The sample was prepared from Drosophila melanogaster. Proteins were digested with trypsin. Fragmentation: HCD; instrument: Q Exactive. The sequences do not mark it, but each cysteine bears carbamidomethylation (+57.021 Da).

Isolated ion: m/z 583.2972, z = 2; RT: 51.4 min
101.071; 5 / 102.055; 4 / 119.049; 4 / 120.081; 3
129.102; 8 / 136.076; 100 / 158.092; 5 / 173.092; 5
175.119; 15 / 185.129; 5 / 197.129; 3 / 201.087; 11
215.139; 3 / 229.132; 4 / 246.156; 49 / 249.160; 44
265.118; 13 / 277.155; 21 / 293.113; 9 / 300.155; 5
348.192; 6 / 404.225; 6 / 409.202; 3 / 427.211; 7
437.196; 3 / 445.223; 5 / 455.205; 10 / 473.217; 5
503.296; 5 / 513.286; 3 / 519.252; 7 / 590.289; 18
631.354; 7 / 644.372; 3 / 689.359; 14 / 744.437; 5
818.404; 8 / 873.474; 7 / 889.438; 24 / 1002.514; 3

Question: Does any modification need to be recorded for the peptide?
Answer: No modifications to list.

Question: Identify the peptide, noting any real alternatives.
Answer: YLAEVATGDAR, probability 99%

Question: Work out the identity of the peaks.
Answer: 136.076 = Y immonium, 246.156 = y2, 249.160 = a2, 889.438 = y9, 277.155 = b2, 590.289 = y6, 175.119 = y1, 689.359 = y7, 201.087 = int AE, 818.404 = y8, 519.252 = y5, 348.192 = b3, 300.155 = int AEV, 173.092 = int AT, 158.092 = y1-NH3, 185.129 = int LA, 445.223 = y9 2+, 102.055 = E immonium, 229.132 = y2-NH3, 1002.514 = y10

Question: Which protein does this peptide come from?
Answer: 14-3-3 protein zeta (14-3-3zeta, P29310), residues 131 to 141.